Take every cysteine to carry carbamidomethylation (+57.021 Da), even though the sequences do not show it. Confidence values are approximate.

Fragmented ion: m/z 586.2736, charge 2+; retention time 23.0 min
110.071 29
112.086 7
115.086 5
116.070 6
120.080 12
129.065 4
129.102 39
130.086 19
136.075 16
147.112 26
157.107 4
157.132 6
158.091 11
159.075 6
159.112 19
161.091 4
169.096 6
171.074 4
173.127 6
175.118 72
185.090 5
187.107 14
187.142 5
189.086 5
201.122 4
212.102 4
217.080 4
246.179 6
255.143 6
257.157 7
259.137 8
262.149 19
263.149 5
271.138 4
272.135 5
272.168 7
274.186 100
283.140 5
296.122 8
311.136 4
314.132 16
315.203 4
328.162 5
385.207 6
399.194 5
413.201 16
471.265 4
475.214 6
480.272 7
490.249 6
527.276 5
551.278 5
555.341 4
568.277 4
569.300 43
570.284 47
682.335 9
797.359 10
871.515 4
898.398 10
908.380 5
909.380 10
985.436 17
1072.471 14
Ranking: {"VSSTDSDSFVK": "99%"}
Modifications: none
Elemental formula: C49H78N12O21
Calculated mass: 1170.5404 Da
Error: -6.7 ppm
Share of listed intensity explained: 26%
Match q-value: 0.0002
Protein: Up-regulator of cell proliferation (URGCP, Q8TCY9)
Residues: 419-429
Species: Homo sapiens
Observed mass: 1170.533 Da
Order not shown by the fragments: S6-D7, S8-F9
Matched peaks:
110.071 29 n/a
112.086 7 n/a
115.086 5 n/a
116.070 6 n/a
120.080 12 imm F
129.065 4 n/a
129.102 39 y1-H2O
130.086 19 y1-NH3
136.075 16 n/a
147.112 26 y1
157.107 4 n/a
157.132 6 n/a
158.091 11 n/a
159.075 6 n/a
159.112 19 a2
161.091 4 n/a
169.096 6 b2-H2O
171.074 4 n/a
173.127 6 n/a
175.118 72 n/a
185.090 5 n/a
187.107 14 b2
187.142 5 n/a
189.086 5 n/a
201.122 4 n/a
212.102 4 n/a
217.080 4 n/a
246.179 6 y2
255.143 6 n/a
257.157 7 n/a
259.137 8 n/a
262.149 19 n/a
263.149 5 n/a
271.138 4 n/a
272.135 5 n/a
272.168 7 n/a
274.186 100 n/a
283.140 5 n/a
296.122 8 n/a
311.136 4 n/a
314.132 16 n/a
315.203 4 n/a
328.162 5 n/a
385.207 6 n/a
399.194 5 n/a
413.201 16 n/a
471.265 4 n/a
475.214 6 n/a
480.272 7 y4
490.249 6 n/a
527.276 5 n/a
551.278 5 n/a
555.341 4 n/a
568.277 4 n/a
569.300 43 n/a
570.284 47 n/a
682.335 9 y6
797.359 10 y7
871.515 4 n/a
898.398 10 y8
908.380 5 n/a
909.380 10 n/a
985.436 17 y9
1072.471 14 y10

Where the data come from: Sample species: Homo sapiens. RIPA lysis, anti-FLAG M2 bead immunoprecipitation, FASP trypsin digestion; nanoLC (C18, 60 min gradient) on Orbitrap Exploris 480 with FAIMS (-40/-60 V), DDA HCD, label-free. Sample conditions: strain: A549; material: cell lysate immunoprecipitate; extract: anti-FLAG immunoprecipitation. The enzyme used for digestion was trypsin. Spectra from Orbitrap Exploris 480, fragmentation method HCD.